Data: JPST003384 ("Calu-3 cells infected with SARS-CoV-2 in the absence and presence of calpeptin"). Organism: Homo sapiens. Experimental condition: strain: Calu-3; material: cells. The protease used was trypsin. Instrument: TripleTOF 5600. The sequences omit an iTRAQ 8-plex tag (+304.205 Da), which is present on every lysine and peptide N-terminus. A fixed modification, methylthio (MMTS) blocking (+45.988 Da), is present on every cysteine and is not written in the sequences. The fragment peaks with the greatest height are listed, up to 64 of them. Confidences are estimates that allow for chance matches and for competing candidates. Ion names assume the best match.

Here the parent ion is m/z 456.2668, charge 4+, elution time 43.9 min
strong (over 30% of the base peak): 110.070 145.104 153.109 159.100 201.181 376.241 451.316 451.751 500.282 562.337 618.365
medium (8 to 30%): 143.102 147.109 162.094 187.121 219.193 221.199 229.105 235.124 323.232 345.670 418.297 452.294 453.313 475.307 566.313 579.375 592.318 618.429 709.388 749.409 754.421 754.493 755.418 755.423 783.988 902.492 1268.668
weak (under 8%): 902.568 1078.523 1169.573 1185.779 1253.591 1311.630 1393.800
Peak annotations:
  451.316 y1
  579.375 y2
  376.241 b1
  618.365 b3
  755.423 b4
  902.492 b5
  451.751 b5++
  500.282 b6++
  562.337 y2-NH3
  110.070 immonium H
Match: ALEHFPMLQK - 99%
Modified residues: only the fixed ones; Chemical formula: C70[13C]14H136N20[15N]2O20S; Explained intensity: 36%; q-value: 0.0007; Protein: Glycerol-3-phosphate dehydrogenase, mitochondrial (GPD2, P43304); Protein positions: 200-209; Neutral mass: 1821.038 Da; Order not shown by the fragments: L2-E3, M7-L8